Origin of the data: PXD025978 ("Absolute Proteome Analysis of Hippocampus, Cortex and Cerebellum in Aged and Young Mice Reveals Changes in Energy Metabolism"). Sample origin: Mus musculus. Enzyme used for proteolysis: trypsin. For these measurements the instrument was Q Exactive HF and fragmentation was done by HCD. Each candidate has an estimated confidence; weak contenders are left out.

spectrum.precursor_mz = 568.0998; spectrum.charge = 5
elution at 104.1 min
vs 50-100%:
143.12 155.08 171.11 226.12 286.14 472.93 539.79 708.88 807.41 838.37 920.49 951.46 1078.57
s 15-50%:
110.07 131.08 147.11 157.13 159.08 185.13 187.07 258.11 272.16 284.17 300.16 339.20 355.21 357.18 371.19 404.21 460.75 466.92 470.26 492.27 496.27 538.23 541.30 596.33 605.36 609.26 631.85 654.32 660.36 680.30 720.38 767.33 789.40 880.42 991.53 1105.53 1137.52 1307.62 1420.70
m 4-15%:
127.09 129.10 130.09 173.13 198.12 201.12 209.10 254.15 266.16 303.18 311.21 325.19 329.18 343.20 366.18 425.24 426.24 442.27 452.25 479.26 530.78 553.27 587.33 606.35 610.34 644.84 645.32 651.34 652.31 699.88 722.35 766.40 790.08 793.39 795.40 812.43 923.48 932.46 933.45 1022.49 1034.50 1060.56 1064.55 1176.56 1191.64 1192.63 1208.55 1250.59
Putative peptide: VADALASAAGHLDDLPGALSALSDLHAHK
P(correct): 0.99
PTMs: none | Monoisotopic mass: 2835.4515 Da | Precursor error: +3.9 ppm | Explained intensity: 76% | Bond coverage: 20 of 28 | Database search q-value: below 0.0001 | Source protein: Hemoglobin subunit alpha (Hba, P01942) | Measured neutral mass: 2835.463 Da
Labelled peaks: 110.07 [imm. H]; 127.09 [PG-28 internal]; 129.10 [y1-18]; 130.09 [y1-17]; 131.08 [AS-28 internal]; 143.12 [a2]; 147.11 [y1]; 155.08 [PG internal]; 157.13 [AL-28 internal]; 159.08 [AS internal]; 171.11 [b2]; 173.13 [LS-28 internal]; 185.13 [AL internal]; 187.07 [AD internal]; 201.12 [LS internal]; 209.10 [HA internal]; 226.12 [PGA internal]; 254.15 [LAS-18 internal]; 258.11 [ADA internal]; 266.16 [y2-18]; 272.16 [LAS internal]; 284.17 [y2]; 286.14 [b3]; 300.16 [DAL internal]; 303.18 [y5(2+)]; 329.18 [a4]; 339.20 [LPGA internal]; 343.20 [ALAS internal]; 355.21 [y3]; 357.18 [b4]; 366.18 [HLD internal]; 371.19 [ADAL internal]; 404.21 [y7(2+)]; 426.24 [PGALS internal]; 442.27 [a5]; 452.25 [b5-18]; 460.75 [y8(2+)]; 470.26 [b5]; 472.93 [y14(3+)]; 492.27 [y4]; 496.27 [y9(2+)]; 530.78 [y10-18(2+)]; 539.79 [y10(2+)]; 541.30 [b6]; 587.33 [y11-18(2+)]; 596.33 [y11(2+)]; 605.36 [y5]; 631.85 [y12(2+)]; 654.32 [b14(2+)]; 660.36 [y13(2+)]; 699.88 [y14-18(2+)]; 708.88 [y14(2+)]; 720.38 [y6]; 789.40 [y7-18]; 807.41 [y7]; 920.49 [y8]; 923.48 [b20(2+)]; 991.53 [y9]; 1060.56 [y10-18]; 1078.57 [y10]; 1191.64 [y11]; 1307.62 [b14]; 1420.70 [b15]